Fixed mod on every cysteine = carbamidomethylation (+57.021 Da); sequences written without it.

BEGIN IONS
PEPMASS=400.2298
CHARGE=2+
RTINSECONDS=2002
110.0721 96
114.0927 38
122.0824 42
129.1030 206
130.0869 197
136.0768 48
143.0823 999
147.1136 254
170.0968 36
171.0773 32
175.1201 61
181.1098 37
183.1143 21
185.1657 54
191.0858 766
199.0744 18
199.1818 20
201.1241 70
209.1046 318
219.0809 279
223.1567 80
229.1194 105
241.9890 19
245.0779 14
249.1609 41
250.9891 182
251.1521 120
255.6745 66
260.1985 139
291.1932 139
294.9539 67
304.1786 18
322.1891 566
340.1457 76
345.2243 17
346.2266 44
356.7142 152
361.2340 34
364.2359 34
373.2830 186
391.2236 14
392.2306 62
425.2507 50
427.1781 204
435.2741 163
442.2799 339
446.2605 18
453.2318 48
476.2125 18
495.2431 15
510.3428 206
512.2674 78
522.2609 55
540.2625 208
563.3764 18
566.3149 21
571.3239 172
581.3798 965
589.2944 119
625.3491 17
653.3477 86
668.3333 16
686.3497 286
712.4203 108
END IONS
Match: SMAHILK
Confidence in the match: very strong, 99%
PTMs: none
Molecular formula: C35H62N10O9S
Precursor error: +3.6 ppm
Share of listed intensity explained: 65%
From protein: Serine/threonine-protein kinase PLK2 (PLK2, Q9NYY3)
Organism: Homo sapiens
Precursor neutral mass: 798.445 Da
Order not shown by the fragments: none
Peak identities: 110.0721 = imm(H), 129.1030 = y1-H2O, 130.0869 = y1-NH3, 147.1136 = y1, 181.1098 = internal AH-CO, 191.0858 = a2, 209.1046 = internal AH, 219.0809 = b2, 223.1567 = internal HI-CO, 251.1521 = internal HI, 255.6745 = y4++, 260.1985 = y2, 291.1932 = y5++, 322.1891 = internal AHI, 340.1457 = internal MAH, 356.7142 = y6++, 364.2359 = internal HIL, 373.2830 = y3, 391.2236 = precursor-H2O++, 427.1781 = b4, 435.2741 = internal AHIL, 453.2318 = internal MAHI, 510.3428 = y4, 512.2674 = a5, 540.2625 = b5, 581.3798 = y5, 625.3491 = a6, 653.3477 = b6, 712.4203 = y6

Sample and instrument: The sample was sourced from Homo sapiens. The enzyme used for digestion was trypsin. Precursor fragmentation: HCD.